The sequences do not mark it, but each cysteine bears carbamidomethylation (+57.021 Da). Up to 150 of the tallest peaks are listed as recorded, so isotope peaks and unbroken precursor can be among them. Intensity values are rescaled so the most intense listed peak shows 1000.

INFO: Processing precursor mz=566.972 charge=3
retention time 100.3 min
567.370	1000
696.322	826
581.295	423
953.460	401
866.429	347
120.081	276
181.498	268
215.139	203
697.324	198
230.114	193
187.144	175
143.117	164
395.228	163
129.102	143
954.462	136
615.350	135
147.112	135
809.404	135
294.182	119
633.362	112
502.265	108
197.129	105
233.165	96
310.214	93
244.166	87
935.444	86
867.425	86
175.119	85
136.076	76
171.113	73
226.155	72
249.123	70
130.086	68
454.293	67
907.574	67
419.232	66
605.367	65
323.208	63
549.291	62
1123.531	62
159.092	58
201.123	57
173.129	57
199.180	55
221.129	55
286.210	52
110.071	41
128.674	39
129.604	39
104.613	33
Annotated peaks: 696.322 [y6]; 581.295 [y5]; 953.460 [y9]; 866.429 [y8]; 120.081 [imm. F]; 215.139 [b2]; 697.324 [y6 iso1]; 187.144 [a2]; 143.117 [int GL-CO]; 395.228 [y3]; 129.102 [y1-H2O]; 954.462 [y9 iso1]; 615.350 [b6-H2O]; 147.112 [y1]; 809.404 [y7]; 294.182 [y2]; 633.362 [b6]; 197.129 [b2-H2O]; 310.214 [b3-H2O]; 935.444 [y9-H2O]; 867.425 [y8 iso1]; 171.113 [int GL]; 249.123 [int FT]; 130.086 [y1-NH3]; 419.232 [int LFTG]; 605.367 [a6]; 201.123 [int LS]; 173.129 [int LS-CO]; 221.129 [int FT-CO]
Ranking:
- ITLFTGLSGLDGETFK, 0.99
Calculated mass: 1697.8876 Da
Matched intensity: 65%
Cleavages seen: 10 of 15
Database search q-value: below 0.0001
Source protein: Arginine decarboxylase (TGME49_280700, A0A125YK43)
Residues: 881-896
Protein's organism: Toxoplasma gondii
Observed mass: 1697.894 Da
Residues the ladder does not order: I1-T2, L3-G6, G12-E13

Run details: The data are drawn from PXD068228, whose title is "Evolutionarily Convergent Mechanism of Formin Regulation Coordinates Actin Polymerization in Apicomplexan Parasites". The sample derives from Toxoplasma gondii ME49. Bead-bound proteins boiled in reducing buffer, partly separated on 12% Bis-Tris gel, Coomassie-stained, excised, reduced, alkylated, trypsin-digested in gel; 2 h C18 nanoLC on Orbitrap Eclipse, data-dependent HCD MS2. Experimental condition: strain: ME49; extract: in-gel tryptic digest. The digesting enzyme was trypsin. Instrument of acquisition: Orbitrap Eclipse.